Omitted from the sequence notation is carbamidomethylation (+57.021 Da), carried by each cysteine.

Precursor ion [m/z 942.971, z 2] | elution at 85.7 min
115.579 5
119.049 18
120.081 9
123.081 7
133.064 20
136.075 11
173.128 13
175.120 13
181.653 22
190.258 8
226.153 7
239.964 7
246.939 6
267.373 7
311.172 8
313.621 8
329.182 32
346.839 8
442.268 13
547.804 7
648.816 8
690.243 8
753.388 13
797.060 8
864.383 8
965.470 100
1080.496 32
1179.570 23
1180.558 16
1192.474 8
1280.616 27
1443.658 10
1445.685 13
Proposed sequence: SLQLYTVDPDTTYAAAR (prob. 0.99)
Modifications: none; Formula: C83H129N21O29; Monoisotopic mass: 1883.9265 Da; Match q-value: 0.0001; Organism: Mycobacterium tuberculosis; Measured neutral mass: 1883.927 Da; Residues whose order the peaks leave open: S1-Q3, P9-D10, T11-A16
Interpreted peaks:
115.579 5 n/a
119.049 18 n/a
120.081 9 n/a
123.081 7 n/a
133.064 20 n/a
136.075 11 imm(Y)
173.128 13 a2
175.120 13 y1
181.653 22 n/a
190.258 8 n/a
226.153 7 n/a
239.964 7 n/a
246.939 6 n/a
267.373 7 n/a
311.172 8 b3-18
313.621 8 n/a
329.182 32 b3
346.839 8 n/a
442.268 13 b4
547.804 7 n/a
648.816 8 n/a
690.243 8 n/a
753.388 13 y7
797.060 8 n/a
864.383 8 n/a
965.470 100 y9
1080.496 32 y10
1179.570 23 y11
1180.558 16 n/a
1192.474 8 n/a
1280.616 27 y12
1443.658 10 n/a
1445.685 13 n/a

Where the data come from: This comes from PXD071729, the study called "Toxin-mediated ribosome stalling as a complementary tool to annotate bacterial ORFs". Taxon: Mycobacterium tuberculosis H37Rv. The proteins underwent trypsin digestion. MS instrument: Orbitrap Eclipse.